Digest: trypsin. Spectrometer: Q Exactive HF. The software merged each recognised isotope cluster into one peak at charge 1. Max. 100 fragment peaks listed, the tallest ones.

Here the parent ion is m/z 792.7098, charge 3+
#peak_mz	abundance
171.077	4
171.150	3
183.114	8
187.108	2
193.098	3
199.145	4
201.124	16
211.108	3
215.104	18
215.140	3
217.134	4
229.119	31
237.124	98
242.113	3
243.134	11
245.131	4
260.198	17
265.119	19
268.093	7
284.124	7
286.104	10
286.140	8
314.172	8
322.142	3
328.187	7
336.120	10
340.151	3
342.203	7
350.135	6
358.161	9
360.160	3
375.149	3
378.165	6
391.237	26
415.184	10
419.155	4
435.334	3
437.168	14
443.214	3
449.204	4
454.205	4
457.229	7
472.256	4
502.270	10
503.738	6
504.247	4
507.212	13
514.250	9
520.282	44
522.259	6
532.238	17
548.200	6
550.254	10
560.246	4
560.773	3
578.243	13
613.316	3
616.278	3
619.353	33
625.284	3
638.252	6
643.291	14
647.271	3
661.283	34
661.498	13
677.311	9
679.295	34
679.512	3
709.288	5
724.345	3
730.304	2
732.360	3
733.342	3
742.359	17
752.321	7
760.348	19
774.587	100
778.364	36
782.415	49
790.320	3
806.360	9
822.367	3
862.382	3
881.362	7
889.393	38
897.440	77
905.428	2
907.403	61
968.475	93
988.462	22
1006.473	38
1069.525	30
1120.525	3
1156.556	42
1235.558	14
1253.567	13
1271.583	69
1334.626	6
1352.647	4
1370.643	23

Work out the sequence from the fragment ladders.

The neutral mass is 2375.108 Da for the 3+ precursor at m/z 792.7098.

From the C-terminus, the y series, with water plus one proton (19.018) as its origin:
y2 260.198: +241.180 = a gap that may be K + L/I (this step gives no order)
y3 391.237: +131.039 = M
y4 520.282: +129.045 = E
y5 619.353: +99.071 = V
y6 782.415: +163.062 = Y
y7 897.440: +115.025 = D
y8 968.475: +71.035 = A
y9 1069.525: +101.050 = T
y10 1156.556: +87.031 = S
y11 1271.583: +115.027 = D
y12 1370.643: +99.060 = V
Final y -> MH+: 1005.47 = a gap (residues unknown)

From a start of one proton (1.007), the b ions read from the N-terminal end:
b2 265.119: +264.112 = a gap that may be T + Y (this step gives no order)
b3 322.142: +57.023 = G
b4 437.168: +115.026 = D
b5 550.254: +113.086 = L/I
b6 679.295: +129.041 = E
b7 778.364: +99.069 = V
b8 907.403: +129.039 = E
b9 1006.473: +99.070 = V

Result: {264.112}GDLEVEVVDSTADYVEM{241.180}, incomplete where a mass is shown. Read L as L or I.

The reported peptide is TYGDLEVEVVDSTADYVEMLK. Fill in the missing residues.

- TY: calculated 264.111, observed 264.112
- LK: calculated 241.179, observed 241.180
Calculated mass 2375.109 Da; observed 2375.108 Da.

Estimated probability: 0.99
Explained peaks:
a2: 237.12
y8: 968.48
y7: 897.44
y11: 1271.58
b8: 907.40
y6: 782.42
y4: 520.28
y10: 1156.56
b8-18: 889.39
b9: 1006.47
b7: 778.36
b6-18: 661.28
b6: 679.30
y5: 619.35
int(DL): 229.12
y9: 1069.53
y3: 391.24
y12: 1370.64
b9-18: 988.46
b7-18: 760.35
b2: 265.12
int(VD): 215.10
y2: 260.20
b5-18: 532.24
int(DL-28): 201.12
b4: 437.17
int(DYVE): 507.21
y11-18: 1253.57
int(LE): 243.13
int(GDLE): 415.18
int(YGD): 336.12
b5: 550.25
y4-18: 502.27
int(DLE): 358.16
y12-17^2: 677.31
int(VVD): 314.17
int(GDL): 286.14
int(DLEV): 457.23
int(LEV): 342.20
int(VEV): 328.19
a5: 522.26
int(DYV): 378.17
int(ADY): 350.14
y12-18: 1352.65
int(YGDL): 449.20
b4-18: 419.16
int(ML): 245.13
int(VV): 199.15
int(VV-28): 171.15
int(VEM): 360.16
int(LE-28): 215.14
b3: 322.14
int(DLE-18): 340.15
int(EVVD): 443.21
int(VD-28): 187.11
y16-17^2: 905.43